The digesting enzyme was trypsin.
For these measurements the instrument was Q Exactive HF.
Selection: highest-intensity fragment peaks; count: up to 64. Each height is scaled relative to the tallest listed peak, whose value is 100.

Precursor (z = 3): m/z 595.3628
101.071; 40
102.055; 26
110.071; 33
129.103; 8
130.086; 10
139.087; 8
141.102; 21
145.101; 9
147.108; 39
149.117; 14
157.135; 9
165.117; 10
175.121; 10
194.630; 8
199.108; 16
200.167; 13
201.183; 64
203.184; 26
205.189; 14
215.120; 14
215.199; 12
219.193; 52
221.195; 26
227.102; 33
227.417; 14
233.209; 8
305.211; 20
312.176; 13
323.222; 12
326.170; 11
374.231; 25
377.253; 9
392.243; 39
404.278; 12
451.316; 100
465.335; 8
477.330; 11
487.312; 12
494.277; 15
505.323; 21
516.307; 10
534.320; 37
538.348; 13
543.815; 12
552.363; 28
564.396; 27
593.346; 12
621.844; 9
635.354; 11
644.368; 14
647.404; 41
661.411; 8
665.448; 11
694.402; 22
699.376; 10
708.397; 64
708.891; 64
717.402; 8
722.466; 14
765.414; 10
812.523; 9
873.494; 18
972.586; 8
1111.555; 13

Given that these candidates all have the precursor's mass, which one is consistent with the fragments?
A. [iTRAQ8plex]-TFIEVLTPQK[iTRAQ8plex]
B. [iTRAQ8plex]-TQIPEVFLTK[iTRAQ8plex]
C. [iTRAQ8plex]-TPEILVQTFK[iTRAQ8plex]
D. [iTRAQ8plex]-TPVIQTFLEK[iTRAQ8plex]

B, that is, [iTRAQ8plex]-TQIPEVFLTK[iTRAQ8plex]. Ion matches (b and y): 1 for A, 8 for B, 1 for C and 1 for D.

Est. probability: 99%
Peak identities: {"imm Q": 101.071, "imm E": 102.055, "whole tag": 305.211, "y1": 451.316, "b2-H2O": 516.307, "b2": 534.320, "y2": 552.363, "b3": 647.404, "y3": 665.448, "y4": 812.523, "b5": 873.494, "b6": 972.586}